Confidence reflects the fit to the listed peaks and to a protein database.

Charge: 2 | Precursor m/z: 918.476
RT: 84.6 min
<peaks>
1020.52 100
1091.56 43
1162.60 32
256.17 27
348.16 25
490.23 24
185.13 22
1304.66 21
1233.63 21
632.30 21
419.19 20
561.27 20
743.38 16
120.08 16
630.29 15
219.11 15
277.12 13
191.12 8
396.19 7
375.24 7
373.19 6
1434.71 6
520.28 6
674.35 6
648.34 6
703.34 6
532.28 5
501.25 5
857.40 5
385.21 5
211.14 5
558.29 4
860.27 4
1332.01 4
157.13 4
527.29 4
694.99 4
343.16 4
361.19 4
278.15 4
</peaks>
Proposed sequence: IAAFEAAAAPFQQELMK
P(correct): 98%
Modifications: none
Formula: C84H130N20O24S
Bonds covered: 10 of 16
Species: Candidatus Thiodictyon
Observed mass: 1834.937 Da
Order not shown by the fragments: I1-A2, F4-E5, P10-Q12, E14-L15, M16-K17
Fragment ions:
120.08 immonium F
157.13 a2
185.13 b2
191.12 internal AF-28
219.11 internal AF
256.17 b3
277.12 internal FE
278.15 y2
343.16 internal EAAA
348.16 internal AFE
373.19 internal PFQ
419.19 internal AAFE
501.25 internal PFQQ
520.28 y4
532.28 b5
630.29 internal PFQQE
648.34 y5
674.35 b7
743.38 internal PFQQEL
1020.52 y8
1091.56 y9
1162.60 y10
1233.63 y11
1304.66 y12

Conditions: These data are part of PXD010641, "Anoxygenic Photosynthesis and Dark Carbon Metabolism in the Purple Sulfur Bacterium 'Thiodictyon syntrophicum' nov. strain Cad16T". Organism of origin: Candidatus Thiodictyon syntrophicum str. Cad16. Sample conditions: strain: Cad16T; genome: GCA_002813775.1; material: cells from in situ dialysis bag culture; medium: autotrophic Pfennig's medium II; setting: Lake Cadagno chemocline, in situ. The proteins had been digested by trypsin. Instrument: Q Exactive, HCD.